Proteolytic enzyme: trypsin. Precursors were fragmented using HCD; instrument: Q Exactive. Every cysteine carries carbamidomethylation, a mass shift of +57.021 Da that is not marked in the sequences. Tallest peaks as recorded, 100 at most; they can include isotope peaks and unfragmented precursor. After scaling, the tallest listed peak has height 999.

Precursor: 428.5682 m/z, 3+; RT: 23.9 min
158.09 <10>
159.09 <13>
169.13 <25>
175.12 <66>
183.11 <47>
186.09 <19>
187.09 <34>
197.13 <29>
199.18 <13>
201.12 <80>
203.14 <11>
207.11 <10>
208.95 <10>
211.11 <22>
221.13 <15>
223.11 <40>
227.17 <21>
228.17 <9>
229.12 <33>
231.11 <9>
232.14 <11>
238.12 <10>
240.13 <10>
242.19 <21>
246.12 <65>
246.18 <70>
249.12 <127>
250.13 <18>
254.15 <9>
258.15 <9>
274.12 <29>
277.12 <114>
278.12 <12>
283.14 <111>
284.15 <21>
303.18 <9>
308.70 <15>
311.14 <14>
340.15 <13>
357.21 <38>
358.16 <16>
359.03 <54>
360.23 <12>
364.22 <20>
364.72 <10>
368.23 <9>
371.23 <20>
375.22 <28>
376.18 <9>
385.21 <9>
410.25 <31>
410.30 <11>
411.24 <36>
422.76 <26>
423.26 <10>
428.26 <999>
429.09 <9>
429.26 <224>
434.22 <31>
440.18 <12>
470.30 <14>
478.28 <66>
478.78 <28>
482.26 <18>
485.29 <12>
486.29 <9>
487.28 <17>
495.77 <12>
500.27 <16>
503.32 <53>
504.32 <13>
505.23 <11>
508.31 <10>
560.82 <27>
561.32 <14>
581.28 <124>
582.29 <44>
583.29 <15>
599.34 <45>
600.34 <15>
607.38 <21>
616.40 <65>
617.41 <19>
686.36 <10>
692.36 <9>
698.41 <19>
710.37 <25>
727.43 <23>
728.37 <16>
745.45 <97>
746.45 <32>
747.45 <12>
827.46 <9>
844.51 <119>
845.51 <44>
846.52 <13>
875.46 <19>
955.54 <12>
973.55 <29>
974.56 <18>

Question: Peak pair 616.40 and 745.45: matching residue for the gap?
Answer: For a gap of 129.05, the match is glutamate (E), with residue mass 129.04.

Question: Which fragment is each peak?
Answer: y2 at 246.18 | y3 at 375.22 | y4 at 503.32 | y5 at 616.40 | y5++ at 308.70 | y6 at 745.45 | y7 at 844.51 | y7++ at 422.76 | y8 at 973.55 | y8++ at 487.28 | y9++ at 560.82 | b2 at 311.14 | b3 at 440.18 | y2-H2O at 228.17 | y3-H2O at 357.21 | y4-NH3 at 486.29 | y6-H2O at 727.43 | y6-H2O++ at 364.22 | y8-H2O at 955.54 | y8-H2O++ at 478.28 | a2 at 283.14 | internal EVE-H2O at 340.15 | internal EVE at 358.16 | internal ELK at 371.23 | internal FEV at 376.18 | internal VELK at 470.30 | internal ELKE at 500.27 | internal FEVE at 505.23 | a2 isotope at 284.15 | y6-H2O++ isotope at 364.72 | y7++ isotope at 423.26 | y8-H2O++ isotope at 478.78 | y4 isotope at 504.32 | y9++ isotope at 561.32 | y6 isotope at 746.45 | y6 2nd isotope at 747.45 | y7 isotope at 845.51 | y7 2nd isotope at 846.52 | y8 isotope at 974.56

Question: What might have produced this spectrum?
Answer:
* YFEVELKEVK: confident, 99%